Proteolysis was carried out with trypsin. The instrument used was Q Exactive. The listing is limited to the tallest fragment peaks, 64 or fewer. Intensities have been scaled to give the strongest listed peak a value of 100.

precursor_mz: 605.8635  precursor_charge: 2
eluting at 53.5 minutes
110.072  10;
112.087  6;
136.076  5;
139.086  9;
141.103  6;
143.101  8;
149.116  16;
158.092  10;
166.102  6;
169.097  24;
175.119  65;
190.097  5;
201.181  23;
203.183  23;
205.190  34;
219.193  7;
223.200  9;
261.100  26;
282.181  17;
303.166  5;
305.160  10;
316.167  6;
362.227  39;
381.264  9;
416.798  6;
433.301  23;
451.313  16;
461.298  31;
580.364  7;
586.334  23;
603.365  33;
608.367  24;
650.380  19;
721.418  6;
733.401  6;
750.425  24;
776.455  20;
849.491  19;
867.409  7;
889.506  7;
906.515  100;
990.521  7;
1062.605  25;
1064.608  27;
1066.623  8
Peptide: [iTRAQ8plex]-GVFPALFR (98%)
Explained intensity: 47% | Bond coverage: 5 of 7 | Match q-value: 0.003 | Observed mass: 1209.712 Da
Fragment annotation: 112.087 -> imm(R-NH3), 141.103 -> int(PA-CO), 158.092 -> y1-NH3, 169.097 -> int(PA), 175.119 -> y1, 282.181 -> int(PAL), 305.160 -> y2-NH3, 362.227 -> b1, 433.301 -> a2, 461.298 -> b2, 580.364 -> a3, 586.334 -> y5-NH3, 603.365 -> y5, 608.367 -> b3, 733.401 -> y6-NH3, 750.425 -> y6, 776.455 -> b5, 849.491 -> y7